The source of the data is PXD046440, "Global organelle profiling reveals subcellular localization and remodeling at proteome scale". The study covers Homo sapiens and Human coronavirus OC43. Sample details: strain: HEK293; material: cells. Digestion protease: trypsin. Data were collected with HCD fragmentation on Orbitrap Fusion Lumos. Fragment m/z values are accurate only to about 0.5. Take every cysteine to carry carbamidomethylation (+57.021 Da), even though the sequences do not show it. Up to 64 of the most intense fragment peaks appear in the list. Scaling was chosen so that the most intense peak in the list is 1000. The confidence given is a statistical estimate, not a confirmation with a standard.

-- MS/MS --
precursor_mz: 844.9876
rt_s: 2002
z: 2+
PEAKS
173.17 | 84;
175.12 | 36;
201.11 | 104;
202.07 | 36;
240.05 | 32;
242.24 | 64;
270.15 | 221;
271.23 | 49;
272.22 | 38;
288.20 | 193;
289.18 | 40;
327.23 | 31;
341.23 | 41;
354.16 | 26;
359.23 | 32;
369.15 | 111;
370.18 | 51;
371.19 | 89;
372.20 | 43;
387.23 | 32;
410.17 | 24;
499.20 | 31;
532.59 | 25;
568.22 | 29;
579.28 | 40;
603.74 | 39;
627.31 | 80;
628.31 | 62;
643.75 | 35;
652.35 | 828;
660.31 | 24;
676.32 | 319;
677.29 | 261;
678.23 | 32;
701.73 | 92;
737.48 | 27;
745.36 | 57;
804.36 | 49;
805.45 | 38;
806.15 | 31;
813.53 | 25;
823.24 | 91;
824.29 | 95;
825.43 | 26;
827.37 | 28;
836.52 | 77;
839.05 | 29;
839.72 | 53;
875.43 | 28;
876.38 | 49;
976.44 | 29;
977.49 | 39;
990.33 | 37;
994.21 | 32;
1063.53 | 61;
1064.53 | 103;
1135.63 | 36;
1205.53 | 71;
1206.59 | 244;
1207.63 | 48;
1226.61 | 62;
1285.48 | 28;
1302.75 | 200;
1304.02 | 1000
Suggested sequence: SLSVPAASTAKPPPLPR (almost certain)
Precursor mass error: -0.9 ppm | Source protein: Tuberin (TSC2, P49815) | Position in protein: 1252-1268 | Protein's organism: Homo sapiens | Residues the ladder does not order: S1-L2, P5-A7, S8-T9, P14-P16
Ions assigned:
mz,ion
652.35,y(13)++
676.32,y(6)
270.15,b(3)-H2O
1302.75,y(13)
288.20,b(3)
369.15,b(4)-H2O
201.11,b(2)
701.73,y(14)++
173.17,a(2)
1063.53,y(10)
804.36,y(7)
1207.63,b(13)
579.28,y(5)
175.12,y(1)
359.23,a(4)
387.23,b(4)
875.43,y(8)